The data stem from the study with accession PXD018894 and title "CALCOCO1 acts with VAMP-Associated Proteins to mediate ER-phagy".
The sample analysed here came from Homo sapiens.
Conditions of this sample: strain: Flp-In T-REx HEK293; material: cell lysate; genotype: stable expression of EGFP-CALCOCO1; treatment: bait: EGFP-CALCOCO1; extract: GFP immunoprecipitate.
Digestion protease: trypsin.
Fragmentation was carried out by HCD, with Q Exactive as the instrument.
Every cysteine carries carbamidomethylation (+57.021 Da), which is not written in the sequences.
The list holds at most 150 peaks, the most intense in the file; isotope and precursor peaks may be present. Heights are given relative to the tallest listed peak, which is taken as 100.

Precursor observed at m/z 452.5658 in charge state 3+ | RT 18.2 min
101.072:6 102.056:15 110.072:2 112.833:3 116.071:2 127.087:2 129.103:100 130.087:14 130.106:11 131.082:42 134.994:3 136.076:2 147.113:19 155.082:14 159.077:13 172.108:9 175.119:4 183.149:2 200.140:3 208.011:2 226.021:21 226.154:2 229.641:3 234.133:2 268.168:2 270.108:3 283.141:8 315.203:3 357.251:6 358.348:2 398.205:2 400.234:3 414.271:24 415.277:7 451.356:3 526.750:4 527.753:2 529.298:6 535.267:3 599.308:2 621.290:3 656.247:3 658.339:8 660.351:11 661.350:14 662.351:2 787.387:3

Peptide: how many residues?
It contains 13 residues.

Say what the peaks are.
101.07 = imm. Q; 102.06 = imm. E; 129.10 = y(1)-H2O+; 130.09 = y(1)-NH3+; 130.11 = y(1)-H2O+ 13C; 131.08 = a(2)+; 147.11 = y(1)+; 159.08 = b(2)+; 270.11 = internal-DGP; 283.14 = internal-PGQ; 357.25 = y(3)+; 414.27 = y(4)+; 415.28 = y(4)+ 13C; 526.75 = y(10)-NH3++; 529.30 = y(5)+; 535.27 = y(10)++; 599.31 = y(11)++; 658.34 = y(6)+; 787.39 = y(7)+

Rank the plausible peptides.
SAKPGQEEDGPLK
Confidence in the match: 99%

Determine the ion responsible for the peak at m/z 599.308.
That peak, m/z 599.308, is y(11)++: the last 11 residues (KPGQEEDGPLK), charge 2+.

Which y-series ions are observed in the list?
y1, y3, y4, y5, y6, y7, y10 and y11.

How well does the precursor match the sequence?
Theoretical m/z 452.5649; mass error +2.0 ppm.